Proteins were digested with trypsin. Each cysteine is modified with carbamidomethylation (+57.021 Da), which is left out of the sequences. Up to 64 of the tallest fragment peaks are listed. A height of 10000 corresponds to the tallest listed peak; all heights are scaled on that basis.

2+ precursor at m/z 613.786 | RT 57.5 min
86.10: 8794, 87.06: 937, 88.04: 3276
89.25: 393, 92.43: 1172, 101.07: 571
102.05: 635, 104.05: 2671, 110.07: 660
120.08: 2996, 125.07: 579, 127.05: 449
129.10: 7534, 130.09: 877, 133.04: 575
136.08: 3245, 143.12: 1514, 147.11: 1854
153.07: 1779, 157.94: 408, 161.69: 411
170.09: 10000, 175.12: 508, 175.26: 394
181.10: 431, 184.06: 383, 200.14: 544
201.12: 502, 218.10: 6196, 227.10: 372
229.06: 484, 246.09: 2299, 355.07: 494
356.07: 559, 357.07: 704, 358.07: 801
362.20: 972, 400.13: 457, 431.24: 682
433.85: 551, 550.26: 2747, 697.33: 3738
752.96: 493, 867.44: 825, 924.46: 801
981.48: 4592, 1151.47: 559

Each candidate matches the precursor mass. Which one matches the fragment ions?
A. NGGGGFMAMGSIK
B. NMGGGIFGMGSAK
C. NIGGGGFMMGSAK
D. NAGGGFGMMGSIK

Candidate B, NMGGGIFGMGSAK. b and y ion matches: 1 for A, 8 for B, 2 for C and 1 for D.

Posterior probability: 99%
Annotation:
- imm L/I, 86.10
- a1, 87.06
- imm M, 104.05
- imm F, 120.08
- y1-H2O, 129.10
- y1-NH3, 130.09
- y1, 147.11
- y2-H2O, 200.14
- y2-NH3, 201.12
- a2, 218.10
- b2-NH3, 229.06
- b2, 246.09
- y4, 362.20
- b5-NH3, 400.13
- y6, 550.26
- y7, 697.33
- y9, 867.44
- y10, 924.46
- y11, 981.48